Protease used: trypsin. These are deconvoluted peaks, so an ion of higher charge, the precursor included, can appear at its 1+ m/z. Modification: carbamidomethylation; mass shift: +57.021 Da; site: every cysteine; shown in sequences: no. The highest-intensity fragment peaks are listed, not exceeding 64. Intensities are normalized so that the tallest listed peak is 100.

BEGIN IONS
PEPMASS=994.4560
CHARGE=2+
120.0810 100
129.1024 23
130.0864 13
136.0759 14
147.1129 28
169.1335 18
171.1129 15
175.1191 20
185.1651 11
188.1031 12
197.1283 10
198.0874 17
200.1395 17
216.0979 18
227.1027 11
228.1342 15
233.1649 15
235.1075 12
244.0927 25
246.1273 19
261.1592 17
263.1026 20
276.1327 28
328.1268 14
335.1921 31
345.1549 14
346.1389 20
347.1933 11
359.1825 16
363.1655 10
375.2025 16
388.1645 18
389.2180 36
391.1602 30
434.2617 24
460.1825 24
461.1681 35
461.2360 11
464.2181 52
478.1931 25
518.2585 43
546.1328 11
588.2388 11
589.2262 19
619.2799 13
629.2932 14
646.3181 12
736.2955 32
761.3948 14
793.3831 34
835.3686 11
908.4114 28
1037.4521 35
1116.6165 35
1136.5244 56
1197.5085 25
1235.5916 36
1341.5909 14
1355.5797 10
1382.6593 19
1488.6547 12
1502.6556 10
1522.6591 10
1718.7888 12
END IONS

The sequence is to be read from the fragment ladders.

Taking the precursor at m/z 994.4560 with its charge of 2+, we get a neutral mass of 1986.897 Da.

y ladder (C-terminus first), start = water + proton (19.018):
y1 147.1129: +128.0951 = K
y3 347.1933: +200.0804 = a gap, perhaps A + E
y4 461.2360: +114.0427 = N
y5 518.2585: +57.0225 = G
y6 646.3181: +128.0596 = Q
y7 793.3831: +147.0650 = F
y8 908.4114: +115.0283 = D
y9 1037.4521: +129.0407 = E
y10 1136.5244: +99.0723 = V
y11 1235.5916: +99.0672 = V
y12 1382.6593: +147.0677 = F
From: last y ion; to: whole peptide (MH+); difference: 605.25 = residues not identified by this step

The b series is read from the N-terminus and starts from a proton (1.007):
b2 216.0979: +215.0906 = a gap, perhaps N + T, or Q + S
b3 363.1655: +147.0676 = F
b4 478.1931: +115.0276 = D

Across the two ladders, b 478.1931 to the complement of y 1382.6593: 128.06 = Q

Partial sequence: <215.0906>FDQFVVEDFQGN<200.0804>K.

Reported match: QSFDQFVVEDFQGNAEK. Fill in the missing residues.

215.0906 Da is QS, whose residues add up to 215.091.
200.0804 Da is AE, whose residues add up to 200.080.
Total: 1986.896 Da calculated, 1986.897 Da from the precursor.

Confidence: confident, 99%
Labelled peaks:
mz,ion
120.08,imm. F
129.10,y1-H2O
130.09,y1-NH3
147.11,y1
188.10,a2
198.09,b2-H2O
216.10,b2
235.11,int. SF
244.09,int. DQ
263.10,int. FD
276.13,int. QF
345.15,b3-H2O
346.14,b3-NH3
347.19,y3
363.17,b3
375.20,int. QFV
391.16,int. FDQ
460.18,b4-H2O
461.17,b4-NH3
461.24,y4
478.19,b4
518.26,y5
588.24,b5-H2O
589.23,b5-NH3
629.29,y6-NH3
646.32,y6
736.30,b6-NH3
793.38,y7
835.37,b7-NH3
908.41,y8
1037.45,y9
1136.52,y10
1235.59,y11
1382.66,y12